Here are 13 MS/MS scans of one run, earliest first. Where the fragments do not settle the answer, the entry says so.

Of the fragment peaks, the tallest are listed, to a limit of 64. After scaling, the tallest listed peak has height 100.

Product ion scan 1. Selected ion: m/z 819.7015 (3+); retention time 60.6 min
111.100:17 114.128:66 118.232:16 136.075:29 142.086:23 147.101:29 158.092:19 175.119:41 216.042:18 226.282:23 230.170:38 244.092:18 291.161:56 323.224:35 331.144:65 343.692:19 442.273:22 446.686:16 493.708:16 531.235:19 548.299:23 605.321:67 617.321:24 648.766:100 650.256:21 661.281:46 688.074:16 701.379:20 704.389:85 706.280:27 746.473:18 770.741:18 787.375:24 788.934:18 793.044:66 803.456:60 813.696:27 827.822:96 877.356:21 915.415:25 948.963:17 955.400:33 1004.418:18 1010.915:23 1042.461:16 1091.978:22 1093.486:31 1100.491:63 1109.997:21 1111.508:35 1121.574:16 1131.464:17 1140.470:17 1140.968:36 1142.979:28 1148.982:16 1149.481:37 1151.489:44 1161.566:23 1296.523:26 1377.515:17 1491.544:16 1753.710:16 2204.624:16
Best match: (+304.21)-NEGVVGGEDYEEVDRY(+79.97)SR (very high, 99%)
Source protein: E3 ubiquitin-protein ligase ZNF598 (ZNF598, Q86UK7); Order taken from the database: N1-E2, G6-E8, Y10-E11, E12-D14, R15-S17
Ions assigned: 175.119 y1, 661.281 y4, 331.144 y4++, 1004.418 y7, 1296.523 y9, 648.766 y9++, 706.280 y10++, 827.822 y13++, 1753.710 y14, 877.356 y14++, 955.400 y16++, 548.299 b2, 605.321 b3, 704.389 b4, 803.456 b5, 1161.566 b9, 158.092 y1-NH3, 493.708 y7-H2O++, 1010.915 y17-H2O++, 813.696 parent-H2O+++, 244.092 internal-GGE, 136.075 immonium Y, 216.042 immonium Y(ph)

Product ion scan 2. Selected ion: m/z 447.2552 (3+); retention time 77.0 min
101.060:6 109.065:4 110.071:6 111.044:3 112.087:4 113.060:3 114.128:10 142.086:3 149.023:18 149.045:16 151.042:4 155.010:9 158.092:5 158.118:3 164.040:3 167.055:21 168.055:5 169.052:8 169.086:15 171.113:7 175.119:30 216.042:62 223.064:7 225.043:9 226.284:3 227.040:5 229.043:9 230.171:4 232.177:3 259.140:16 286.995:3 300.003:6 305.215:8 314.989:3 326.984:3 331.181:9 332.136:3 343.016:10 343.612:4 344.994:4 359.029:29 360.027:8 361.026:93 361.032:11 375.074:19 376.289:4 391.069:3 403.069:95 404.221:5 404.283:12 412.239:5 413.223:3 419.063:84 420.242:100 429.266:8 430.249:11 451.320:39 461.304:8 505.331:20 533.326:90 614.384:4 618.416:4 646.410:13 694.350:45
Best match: no peptide assigned

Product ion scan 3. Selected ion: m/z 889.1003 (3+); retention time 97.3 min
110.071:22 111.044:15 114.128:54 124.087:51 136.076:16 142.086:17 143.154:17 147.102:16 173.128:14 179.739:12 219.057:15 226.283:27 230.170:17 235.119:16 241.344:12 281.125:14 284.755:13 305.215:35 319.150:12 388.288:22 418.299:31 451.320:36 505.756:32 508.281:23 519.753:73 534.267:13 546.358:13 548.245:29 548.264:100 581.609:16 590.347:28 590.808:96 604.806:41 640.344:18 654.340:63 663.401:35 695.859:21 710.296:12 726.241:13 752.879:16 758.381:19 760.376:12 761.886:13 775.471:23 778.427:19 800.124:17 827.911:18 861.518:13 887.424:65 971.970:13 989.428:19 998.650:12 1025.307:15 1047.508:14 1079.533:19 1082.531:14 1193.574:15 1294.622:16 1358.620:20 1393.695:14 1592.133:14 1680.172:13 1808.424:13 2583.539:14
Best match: (+304.21)-Y(+79.97)PIEHGIITNWDDM(+15.99)EK(+304.21) (high, 90%)
Order taken from the database: P2-I3, H5-I8, T9-N10, W11-E15
Ions assigned: 451.320 y1, 1358.620 y8, 548.245 b1, 758.381 b3, 887.424 b4, 654.340 b8++, 761.886 b10++, 663.401 y3-CH4SO, 778.427 y4-CH4SO, 1079.533 y6-CH4SO, 1193.574 y7-CH4SO, 1294.622 y8-CH4SO, 695.859 b9-H2O++, 752.879 b10-H2O++, 534.267 internal-PIEHG, 110.071 immonium H, 136.076 immonium Y, 305.215 whole tag

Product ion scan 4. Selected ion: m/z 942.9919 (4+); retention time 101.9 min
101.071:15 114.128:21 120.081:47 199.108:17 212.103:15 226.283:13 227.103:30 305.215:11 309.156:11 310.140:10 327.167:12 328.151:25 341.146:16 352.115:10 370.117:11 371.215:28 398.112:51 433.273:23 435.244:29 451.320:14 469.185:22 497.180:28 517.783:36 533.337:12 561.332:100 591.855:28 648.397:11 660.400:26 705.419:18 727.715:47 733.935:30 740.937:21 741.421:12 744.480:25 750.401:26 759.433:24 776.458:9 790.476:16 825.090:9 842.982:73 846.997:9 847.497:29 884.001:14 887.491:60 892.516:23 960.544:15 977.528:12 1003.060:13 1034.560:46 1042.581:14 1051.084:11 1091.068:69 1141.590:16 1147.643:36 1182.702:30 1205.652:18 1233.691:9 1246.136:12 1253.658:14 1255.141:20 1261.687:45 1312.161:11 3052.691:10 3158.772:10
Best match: (+304.21)-QQPTQFINPET(+79.97)PGYVGFANLPNQVHRK(+304.21) (low, 60%); or (+304.21)-QQPTQFINPETPGY(+79.97)VGFANLPNQVHRK(+304.21) (very low, 35%)
Source protein: Septin-2 (SEPTIN2, Q15019)
Ions assigned (top candidate): 451.320 y1, 744.480 y3, 1182.702 y7, 591.855 y7++, 648.397 y8++, 705.419 y9++, 740.937 y10++, 842.982 y12++, 892.516 y13++, 1051.084 y16++, 1141.590 y17++, 433.273 b1, 561.332 b2, 759.433 b4, 887.491 b5, 1034.560 b6, 1147.643 b7, 1261.687 b8, 884.001 y13-NH3++, 1042.581 y16-NH3++, 1205.652 y19-H3PO4++, 1246.136 y19-NH3++, 741.421 b4-H2O, 533.337 a2, 1233.691 a8, 199.108 internal-PT, 212.103 internal-NP, 227.103 internal-PE, 309.156 internal-QPT-H2O, 327.167 internal-QPT, 341.146 internal-NPE, 101.071 immonium Q, 120.081 immonium F, 305.215 whole tag

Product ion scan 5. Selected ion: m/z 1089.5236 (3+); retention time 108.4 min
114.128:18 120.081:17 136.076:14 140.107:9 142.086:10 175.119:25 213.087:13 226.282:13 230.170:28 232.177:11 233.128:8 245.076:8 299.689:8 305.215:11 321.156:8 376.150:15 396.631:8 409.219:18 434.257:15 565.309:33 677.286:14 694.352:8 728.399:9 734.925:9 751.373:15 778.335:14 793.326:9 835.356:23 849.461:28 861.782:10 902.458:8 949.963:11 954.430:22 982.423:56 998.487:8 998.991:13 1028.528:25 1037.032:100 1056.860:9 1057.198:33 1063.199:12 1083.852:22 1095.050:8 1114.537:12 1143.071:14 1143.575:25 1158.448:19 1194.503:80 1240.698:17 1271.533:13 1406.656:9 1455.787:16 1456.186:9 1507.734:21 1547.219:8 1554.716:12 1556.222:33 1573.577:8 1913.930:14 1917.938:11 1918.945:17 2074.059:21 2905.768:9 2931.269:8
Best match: (+304.21)-EY(+79.97)TGFPDPYDELNTGK(+304.21)GEGVAYR (very high, 99%)
Source protein: Myoferlin (MYOF, Q9NZM1); Order taken from the database: P6-D7, P8-D10, E11-L12, N13-T14, G15-K16, G19-V20, A21-Y22
Ions assigned: 175.119 y1, 409.219 y3, 565.309 y5, 694.352 y6, 751.373 y7, 1240.698 y9, 1455.787 y11, 728.399 y11++, 849.461 y13++, 1037.032 y16++, 1143.071 y18++, 434.257 b1, 677.286 b2, 778.335 b3, 835.356 b4, 982.423 b5, 1194.503 b7, 321.156 y2-NH3, 1028.528 y16-NH3++, 1456.186 b21-H2O++, 954.430 a5, 1056.860 parent-H3PO4+++, 1083.852 parent-NH3+++, 213.087 internal-PD, 245.076 internal-DE, 376.150 internal-DPY, 120.081 immonium F, 136.076 immonium Y, 305.215 whole tag, 1057.198 parent-H3PO4+++ iso1, 1143.575 y18++ iso1

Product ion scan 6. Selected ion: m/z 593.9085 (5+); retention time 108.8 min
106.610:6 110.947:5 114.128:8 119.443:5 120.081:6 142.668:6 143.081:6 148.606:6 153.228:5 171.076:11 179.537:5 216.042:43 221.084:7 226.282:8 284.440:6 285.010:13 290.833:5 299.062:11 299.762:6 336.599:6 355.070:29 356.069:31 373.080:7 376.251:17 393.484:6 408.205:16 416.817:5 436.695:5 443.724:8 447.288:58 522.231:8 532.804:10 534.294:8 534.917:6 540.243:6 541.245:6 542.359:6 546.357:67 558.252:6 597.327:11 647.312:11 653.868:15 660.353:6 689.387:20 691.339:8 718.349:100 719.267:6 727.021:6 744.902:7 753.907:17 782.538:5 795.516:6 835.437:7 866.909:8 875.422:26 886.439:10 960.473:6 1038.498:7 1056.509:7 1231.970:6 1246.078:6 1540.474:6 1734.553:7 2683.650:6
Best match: (+304.21)-AAVPSGASTGIY(+79.97)EALELRDNDK(+304.21) (high, 95%)
Source protein: Alpha-enolase (ENO1, P06733); Order taken from the database: P4-G6, A7-T9, G10-I11, L17-K22
Ions assigned: 532.804 y6++, 597.327 y7++, 653.868 y8++, 689.387 y9++, 753.907 y10++, 875.422 y11++, 960.473 y13++, 727.021 y16+++, 376.251 b1, 447.288 b2, 546.357 b3, 744.902 y10-H2O++, 866.909 y11-NH3++, 216.042 immonium Y(ph)

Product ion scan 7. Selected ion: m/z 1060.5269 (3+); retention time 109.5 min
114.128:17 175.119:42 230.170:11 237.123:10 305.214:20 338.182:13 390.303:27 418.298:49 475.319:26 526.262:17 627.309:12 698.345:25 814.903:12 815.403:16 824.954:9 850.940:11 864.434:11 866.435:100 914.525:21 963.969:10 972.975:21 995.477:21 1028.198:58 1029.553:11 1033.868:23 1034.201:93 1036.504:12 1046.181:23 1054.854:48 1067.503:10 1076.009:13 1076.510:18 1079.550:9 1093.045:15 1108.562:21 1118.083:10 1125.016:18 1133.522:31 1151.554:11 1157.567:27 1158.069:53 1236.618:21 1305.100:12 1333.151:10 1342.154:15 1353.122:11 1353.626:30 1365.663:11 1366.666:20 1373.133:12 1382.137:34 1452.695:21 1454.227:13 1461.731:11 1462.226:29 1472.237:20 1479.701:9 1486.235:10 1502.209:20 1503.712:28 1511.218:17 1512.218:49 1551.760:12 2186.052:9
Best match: (+304.21)-LGPGGLDDRY(+79.97)SLVSEQLEPAATSTYR (very high, 99%)
Source protein: Plakophilin-3 (PKP3, Q9Y446); Order taken from the database: P3-D7, R9-L12, P19-A20, S23-T24
Ions assigned: 175.119 y1, 338.182 y2, 526.262 y4, 627.309 y5, 698.345 y6, 866.435 y8, 995.477 y9, 1108.562 y10, 1236.618 y11, 1365.663 y12, 1452.695 y13, 1551.760 y14, 1076.009 y18++, 1133.522 y19++, 1353.122 y24++, 418.298 b1, 475.319 b2, 914.525 b7, 1029.553 b8, 814.903 b12++, 864.434 b13++, 1036.504 b16++, 1093.045 b17++, 1157.567 b18++, 1067.503 y18-NH3++, 1125.016 y19-NH3++, 1373.133 y25-NH3++, 963.969 b15-NH3++, 390.303 a1, 1054.854 parent-NH3+++, 305.214 whole tag, 815.403 b12++ iso1, 1076.510 y18++ iso1, 1158.069 b18++ iso1, 1353.626 y24++ iso1

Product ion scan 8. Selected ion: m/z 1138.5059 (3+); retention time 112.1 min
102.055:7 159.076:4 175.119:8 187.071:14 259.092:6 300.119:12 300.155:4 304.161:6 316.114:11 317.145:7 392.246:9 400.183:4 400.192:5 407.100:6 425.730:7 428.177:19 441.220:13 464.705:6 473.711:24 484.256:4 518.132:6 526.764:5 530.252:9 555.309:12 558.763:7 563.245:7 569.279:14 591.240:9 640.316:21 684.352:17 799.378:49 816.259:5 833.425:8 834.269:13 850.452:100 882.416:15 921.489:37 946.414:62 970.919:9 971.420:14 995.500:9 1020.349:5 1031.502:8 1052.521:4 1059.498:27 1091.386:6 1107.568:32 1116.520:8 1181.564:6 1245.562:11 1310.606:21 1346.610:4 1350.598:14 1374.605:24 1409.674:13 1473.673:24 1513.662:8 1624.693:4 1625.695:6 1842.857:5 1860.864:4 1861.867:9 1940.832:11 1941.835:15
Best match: (+304.21)-SYEDM(+15.99)IGEEVPSDQYY(+79.97)WAPLAQHER (high, 95%)
Source protein: Catenin delta-1 (CTNND1, O60716); Order taken from the database: P11-Q14, P19-L20
Ions assigned: 175.119 y1, 304.161 y2, 441.220 y3, 569.279 y4, 640.316 y5, 850.452 y7, 425.730 y7++, 921.489 y8, 1107.568 y9, 1350.598 y10, 1513.662 y11, 1940.832 y15, 970.919 y15++, 392.246 b1, 555.309 b2, 684.352 b3, 799.378 b4, 946.414 b5, 1059.498 b6, 1116.520 b7, 1245.562 b8, 1374.605 b9, 1473.673 b10, 833.425 y7-NH3, 1624.693 y12-NH3, 882.416 b5-CH4SO, 995.500 b6-CH4SO, 1052.521 b7-CH4SO, 1181.564 b8-CH4SO, 1310.606 b9-CH4SO, 1409.674 b10-CH4SO, 1031.502 a6, 1346.610 a9, 159.076 internal-GE-CO, 187.071 internal-GE, 259.092 internal-EE, 300.119 internal-PSD, 300.155 internal-IGE, 316.114 internal-GEE, 407.100 internal-YY(+79.97), 428.177 internal-PSDQ, 591.240 internal-PSDQY, 834.269 internal-PSDQYY(+79.97), 102.055 immonium E, 971.420 y15++ iso1, 1625.695 y12-NH3 iso1, 1941.835 y15 iso1

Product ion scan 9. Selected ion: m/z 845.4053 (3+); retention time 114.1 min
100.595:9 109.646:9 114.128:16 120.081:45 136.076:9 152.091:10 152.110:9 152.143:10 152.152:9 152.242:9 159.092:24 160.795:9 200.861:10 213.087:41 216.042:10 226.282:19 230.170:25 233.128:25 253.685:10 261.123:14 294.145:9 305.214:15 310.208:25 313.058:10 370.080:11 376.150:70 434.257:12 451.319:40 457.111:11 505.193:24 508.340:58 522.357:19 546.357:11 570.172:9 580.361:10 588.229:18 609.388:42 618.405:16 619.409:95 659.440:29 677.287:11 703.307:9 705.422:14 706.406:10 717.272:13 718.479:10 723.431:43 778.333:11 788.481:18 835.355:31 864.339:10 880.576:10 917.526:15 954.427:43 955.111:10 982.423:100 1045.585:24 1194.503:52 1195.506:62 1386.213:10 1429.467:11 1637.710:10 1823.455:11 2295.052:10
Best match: (+304.21)-EY(+79.97)TGFPDPYDELNTGK(+304.21) (very high, 99%)
Source protein: Myoferlin (MYOF, Q9NZM1); Order taken from the database: P6-D7, P8-L12
Ions assigned: 451.319 y1, 508.340 y2, 609.388 y3, 723.431 y4, 434.257 b1, 677.287 b2, 778.333 b3, 835.355 b4, 982.423 b5, 1194.503 b7, 705.422 y4-H2O, 706.406 y4-NH3, 954.427 a5, 376.150 internal-DPY, 505.193 internal-PYDE, 588.229 internal-PDPYD, 717.272 internal-PDPYDE, 120.081 immonium F, 136.076 immonium Y, 216.042 immonium Y(ph), 305.214 whole tag, 1195.506 b7 iso1

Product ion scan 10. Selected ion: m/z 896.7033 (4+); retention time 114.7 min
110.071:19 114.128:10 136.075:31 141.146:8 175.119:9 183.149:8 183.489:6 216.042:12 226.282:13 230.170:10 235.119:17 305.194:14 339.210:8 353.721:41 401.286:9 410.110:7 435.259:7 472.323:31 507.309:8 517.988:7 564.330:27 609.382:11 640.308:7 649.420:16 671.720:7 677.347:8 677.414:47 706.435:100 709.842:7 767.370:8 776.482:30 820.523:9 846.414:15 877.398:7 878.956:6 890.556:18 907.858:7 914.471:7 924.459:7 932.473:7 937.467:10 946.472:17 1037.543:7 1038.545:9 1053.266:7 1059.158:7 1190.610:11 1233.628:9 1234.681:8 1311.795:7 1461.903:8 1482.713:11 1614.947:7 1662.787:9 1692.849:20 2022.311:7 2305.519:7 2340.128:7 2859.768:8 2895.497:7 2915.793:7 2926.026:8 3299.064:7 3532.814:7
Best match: (+304.21)-TTGIVM(+15.99)DSGDGVTHTVPIYEGY(+79.97)ALPHAILR (high, 90%); or (+304.21)-TTGIVM(+15.99)DSGDGVTHTVPIY(+79.97)EGYALPHAILR (very low, 5%)
Order taken from the database: T1-T2, M6-D7, S8-T13, T15-V16, P17-I18, Y19-E20, G21-Y22, A23-L24
Ions assigned (top candidate): 175.119 y1, 401.286 y3, 472.323 y4, 609.382 y5, 305.194 y5++, 706.435 y6, 353.721 y6++, 890.556 y8, 1190.610 y10, 1482.713 y12, 1692.849 y14, 677.347 y17+++, 507.309 b2, 564.330 b3, 677.414 b4, 776.482 b5, 1038.545 b7, 846.414 b14++, 946.472 b16++, 1233.628 b10-CH4SO, 937.467 b16-H2O++, 649.420 a4, 235.119 internal-PH, 110.071 immonium H, 136.075 immonium Y, 216.042 immonium Y(ph)

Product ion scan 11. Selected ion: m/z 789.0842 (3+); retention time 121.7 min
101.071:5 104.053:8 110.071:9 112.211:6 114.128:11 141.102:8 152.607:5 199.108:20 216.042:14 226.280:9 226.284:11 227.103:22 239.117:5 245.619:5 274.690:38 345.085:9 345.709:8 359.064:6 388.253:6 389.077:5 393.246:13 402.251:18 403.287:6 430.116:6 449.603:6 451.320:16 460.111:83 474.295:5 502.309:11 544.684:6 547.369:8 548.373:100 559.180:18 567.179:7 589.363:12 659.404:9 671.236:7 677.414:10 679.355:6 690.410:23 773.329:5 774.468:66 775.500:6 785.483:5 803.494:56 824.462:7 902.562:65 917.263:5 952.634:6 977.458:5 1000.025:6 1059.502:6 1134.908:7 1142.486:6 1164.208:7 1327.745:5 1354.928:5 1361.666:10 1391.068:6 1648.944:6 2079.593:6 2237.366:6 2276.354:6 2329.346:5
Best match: (+304.21)-GINTLVTY(+79.97)DMVPEPK(+304.21) (very high, 99%)
Source protein: Cytochrome c oxidase subunit 5A, mitochondrial (COX5A, P20674); Order taken from the database: G1-N3, T7-D9, M10-V11
Ions assigned: 451.320 y1, 548.373 y2, 274.690 y2++, 677.414 y3, 774.468 y4, 589.363 b3, 690.410 b4, 803.494 b5, 902.562 b6, 1361.666 b9, 659.404 y3-H2O, 785.483 b5-H2O, 775.500 a5, 199.108 internal-PE-CO, 227.103 internal-PE, 345.085 internal-TY(+79.97), 359.064 internal-Y(+79.97)D, 460.111 internal-TY(+79.97)D, 559.180 internal-VTY(+79.97)D, 104.053 immonium M, 216.042 immonium Y(ph)

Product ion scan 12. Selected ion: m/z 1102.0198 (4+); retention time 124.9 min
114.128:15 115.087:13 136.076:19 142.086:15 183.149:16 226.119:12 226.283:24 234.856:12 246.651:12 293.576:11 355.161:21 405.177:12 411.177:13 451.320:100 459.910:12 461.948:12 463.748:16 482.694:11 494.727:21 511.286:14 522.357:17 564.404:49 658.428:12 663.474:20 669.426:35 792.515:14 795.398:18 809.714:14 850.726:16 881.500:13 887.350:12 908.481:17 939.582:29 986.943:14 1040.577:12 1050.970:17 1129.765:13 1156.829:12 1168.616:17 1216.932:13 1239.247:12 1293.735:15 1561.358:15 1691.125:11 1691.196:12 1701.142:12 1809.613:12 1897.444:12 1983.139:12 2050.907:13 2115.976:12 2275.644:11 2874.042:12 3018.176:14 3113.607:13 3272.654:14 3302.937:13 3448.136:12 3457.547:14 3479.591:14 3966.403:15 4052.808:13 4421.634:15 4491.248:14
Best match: (+304.21)-YGSLNSLESTSSSGIGSY(+79.97)STQM(+15.99)SGTDNPEQFEVLK(+304.21) (very low, 30%)
Ions assigned: 451.320 y1, 564.404 y2, 663.474 y3, 792.515 y4, 939.582 y5, 1293.735 y8, 3479.591 y29, 1168.616 b8, 908.481 b6-H2O, 355.161 internal-PEQ, 405.177 internal-EQF, 136.076 immonium Y

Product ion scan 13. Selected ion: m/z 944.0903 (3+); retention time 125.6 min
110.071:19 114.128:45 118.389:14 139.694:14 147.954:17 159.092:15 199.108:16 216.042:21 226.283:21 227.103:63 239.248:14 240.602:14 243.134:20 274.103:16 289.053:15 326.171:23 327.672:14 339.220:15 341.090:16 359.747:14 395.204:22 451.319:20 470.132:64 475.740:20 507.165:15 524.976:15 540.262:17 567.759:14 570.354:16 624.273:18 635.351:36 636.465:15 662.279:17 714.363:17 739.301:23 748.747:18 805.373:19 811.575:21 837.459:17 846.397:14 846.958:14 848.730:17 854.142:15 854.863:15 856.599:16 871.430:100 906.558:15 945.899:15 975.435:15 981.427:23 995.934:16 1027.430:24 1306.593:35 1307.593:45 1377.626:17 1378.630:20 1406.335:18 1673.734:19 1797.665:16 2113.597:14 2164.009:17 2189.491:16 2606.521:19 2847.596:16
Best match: (+304.21)-TFC(+57.02)GTPEY(+79.97)LAPEVLEDNDYGR (high, 85%)
Order taken from the database: T1-T5, P6-L9, P11-V13, L14-E15, N17-D18, Y19-R21
Ions assigned: 395.204 y3, 624.273 y5, 739.301 y6, 981.427 y8, 1306.593 y11, 1377.626 y12, 871.430 b5, 216.042 immonium Y(ph), 1307.593 y11 iso1, 1378.630 y12 iso1

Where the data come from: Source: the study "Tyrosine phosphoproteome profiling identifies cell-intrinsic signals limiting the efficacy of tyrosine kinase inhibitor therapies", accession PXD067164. Material from Homo sapiens was analysed. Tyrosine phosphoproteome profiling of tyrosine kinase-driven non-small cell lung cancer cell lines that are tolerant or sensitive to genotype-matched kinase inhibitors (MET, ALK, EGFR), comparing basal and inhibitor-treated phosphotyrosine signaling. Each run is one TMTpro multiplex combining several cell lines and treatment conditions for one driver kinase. The sample: material: cultured cancer cells; medium: RPMI-1640 with 10% FBS; extract: phosphotyrosine peptide immunoprecipitation then Fe-NTA enrichment. Enzyme: trypsin. For these measurements the instrument was Orbitrap Exploris 480 and fragmentation was done by HCD.